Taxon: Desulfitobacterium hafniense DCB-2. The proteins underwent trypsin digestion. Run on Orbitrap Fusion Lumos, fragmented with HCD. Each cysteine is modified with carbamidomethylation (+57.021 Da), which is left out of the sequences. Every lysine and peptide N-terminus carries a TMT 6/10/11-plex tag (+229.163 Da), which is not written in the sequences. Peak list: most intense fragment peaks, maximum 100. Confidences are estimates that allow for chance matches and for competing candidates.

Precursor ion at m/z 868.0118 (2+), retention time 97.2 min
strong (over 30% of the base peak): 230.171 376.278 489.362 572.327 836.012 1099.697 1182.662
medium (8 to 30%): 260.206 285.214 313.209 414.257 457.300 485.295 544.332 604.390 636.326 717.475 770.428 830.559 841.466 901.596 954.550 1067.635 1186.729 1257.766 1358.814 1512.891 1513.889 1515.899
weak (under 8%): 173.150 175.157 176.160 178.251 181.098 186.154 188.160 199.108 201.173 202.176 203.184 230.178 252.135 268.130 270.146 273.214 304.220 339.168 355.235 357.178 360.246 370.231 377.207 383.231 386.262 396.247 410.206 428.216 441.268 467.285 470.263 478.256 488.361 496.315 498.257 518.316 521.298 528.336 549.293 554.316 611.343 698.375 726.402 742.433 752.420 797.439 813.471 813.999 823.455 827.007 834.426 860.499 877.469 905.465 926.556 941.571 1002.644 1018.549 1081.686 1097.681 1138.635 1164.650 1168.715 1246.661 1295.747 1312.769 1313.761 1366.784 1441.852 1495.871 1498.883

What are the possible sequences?
M(ox)TASPTAILDIK
Confidence: 99%

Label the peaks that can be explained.
y1 at 376.28, y2 at 489.36, y3 at 604.39, y4 at 717.48, y5 at 830.56, y6 at 901.60, y7 at 1002.64, y8 at 1099.70, y9 at 1186.73, y10 at 1257.77, y11 at 1358.81, b1 at 377.21, b2 at 478.26, b3 at 549.29, b4 at 636.33, b6 at 834.43, b7 at 905.47, b8 at 1018.55, b10 at 1246.66, y8-H2O at 1081.69, y9-H2O at 1168.72, b2-CH4SO at 414.26, b3-CH4SO at 485.30, b4-CH4SO at 572.33, b6-CH4SO at 770.43, b7-CH4SO at 841.47, b8-CH4SO at 954.55, b9-CH4SO at 1067.64, b10-CH4SO at 1182.66, b11-CH4SO at 1295.75, a3 at 521.30, a7 at 877.47, prec-CH4SO 2+ at 836.01, int(PTA-H2O) at 252.14, int(PTA) at 270.15, int(TASP) at 357.18, int(PTAI) at 383.23, int(PTAIL) at 496.32, int(PTAILD) at 611.34, cleaved tag at 230.17

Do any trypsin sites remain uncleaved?
There are none.

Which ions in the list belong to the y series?
y1, y2, y3, y4, y5, y6, y7, y8, y9, y10 and y11.